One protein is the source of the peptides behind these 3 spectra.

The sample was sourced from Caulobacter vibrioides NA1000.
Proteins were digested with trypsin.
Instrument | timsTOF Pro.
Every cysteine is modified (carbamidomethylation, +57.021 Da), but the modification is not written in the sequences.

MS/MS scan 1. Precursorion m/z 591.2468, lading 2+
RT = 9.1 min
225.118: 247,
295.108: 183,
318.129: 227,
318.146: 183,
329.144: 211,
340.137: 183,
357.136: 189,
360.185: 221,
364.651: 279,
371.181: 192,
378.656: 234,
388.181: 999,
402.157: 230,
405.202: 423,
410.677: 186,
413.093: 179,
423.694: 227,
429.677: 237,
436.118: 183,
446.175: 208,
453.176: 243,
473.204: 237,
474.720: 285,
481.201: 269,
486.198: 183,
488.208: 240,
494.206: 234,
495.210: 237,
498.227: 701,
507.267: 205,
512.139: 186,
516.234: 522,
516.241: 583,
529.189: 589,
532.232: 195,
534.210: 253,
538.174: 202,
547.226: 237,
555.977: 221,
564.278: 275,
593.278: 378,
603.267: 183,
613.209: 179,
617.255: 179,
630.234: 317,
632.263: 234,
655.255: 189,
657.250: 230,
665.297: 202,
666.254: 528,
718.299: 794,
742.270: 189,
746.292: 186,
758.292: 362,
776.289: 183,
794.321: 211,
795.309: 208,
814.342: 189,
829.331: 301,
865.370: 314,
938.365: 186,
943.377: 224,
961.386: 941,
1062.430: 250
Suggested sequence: ASSAAQSDAGDTT (very strong)
Annotated peaks:
318.129	y(3)-H2O
360.185	a(5)
388.181	b(5)
498.227	b(6)-H2O
516.241	b(6)
603.267	b(7)
666.254	y(7)
718.299	b(8)
794.321	y(8)
829.331	b(10)-NH3
943.377	b(11)-H2O
961.386	b(11)
1062.430	b(12)

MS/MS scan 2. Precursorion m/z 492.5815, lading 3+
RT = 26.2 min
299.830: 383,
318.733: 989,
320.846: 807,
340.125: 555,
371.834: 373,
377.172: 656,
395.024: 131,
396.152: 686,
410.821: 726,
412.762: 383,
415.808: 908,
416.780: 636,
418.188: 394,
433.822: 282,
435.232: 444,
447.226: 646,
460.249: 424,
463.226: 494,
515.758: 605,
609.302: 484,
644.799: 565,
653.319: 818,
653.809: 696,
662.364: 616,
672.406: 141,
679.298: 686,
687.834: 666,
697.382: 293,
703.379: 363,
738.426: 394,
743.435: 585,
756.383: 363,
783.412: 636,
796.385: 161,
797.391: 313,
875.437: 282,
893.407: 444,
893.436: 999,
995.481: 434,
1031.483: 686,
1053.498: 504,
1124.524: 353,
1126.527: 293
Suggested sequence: AVQFHPVTDEPVH (very strong)
Annotated peaks:
447.226	y(8)++
463.226	y(4)-H2O
515.758	y(9)++
644.799	y(11)-NH3++
653.319	y(11)++
679.298	y(6)-H2O
796.385	y(7)
875.437	y(8)-H2O
893.436	y(8)
995.481	b(9)
1124.524	b(10)

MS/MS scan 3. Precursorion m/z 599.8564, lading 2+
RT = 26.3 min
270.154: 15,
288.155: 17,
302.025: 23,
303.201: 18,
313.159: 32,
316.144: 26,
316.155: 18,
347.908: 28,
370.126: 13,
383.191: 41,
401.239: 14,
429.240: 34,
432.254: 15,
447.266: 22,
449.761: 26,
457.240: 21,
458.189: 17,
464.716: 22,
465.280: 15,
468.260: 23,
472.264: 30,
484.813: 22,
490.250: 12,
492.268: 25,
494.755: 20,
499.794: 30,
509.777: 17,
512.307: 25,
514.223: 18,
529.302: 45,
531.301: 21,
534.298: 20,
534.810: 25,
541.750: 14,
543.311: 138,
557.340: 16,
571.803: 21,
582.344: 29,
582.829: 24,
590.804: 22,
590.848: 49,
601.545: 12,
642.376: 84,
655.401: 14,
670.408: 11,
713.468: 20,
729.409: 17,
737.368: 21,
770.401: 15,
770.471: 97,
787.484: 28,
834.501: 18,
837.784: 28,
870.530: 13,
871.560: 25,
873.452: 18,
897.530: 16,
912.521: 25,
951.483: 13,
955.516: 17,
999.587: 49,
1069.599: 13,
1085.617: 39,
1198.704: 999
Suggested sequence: ISEVKLPEGVK (very strong)
Annotated peaks:
303.201	y(3)
383.191	int(PEGV)
401.239	a(4)
429.240	b(4)
468.260	b(9)-H2O++
499.794	y(9)++
529.302	y(5)
534.298	y(10)-H2O++
543.311	y(10)++
590.848	prec-H2O++
642.376	y(6)
670.408	b(6)
770.471	y(7)
1085.617	y(10)
1198.704	prec

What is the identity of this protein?
Large ribosomal subunit protein bL25 (rplY, B8GZU9).

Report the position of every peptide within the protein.
AVQFHPVTDEPVH (78-90), ISEVKLPEGVK (160-170), ASSAAQSDAGDTT (184-196).

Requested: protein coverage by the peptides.
37 of 197 residues, which is 19%.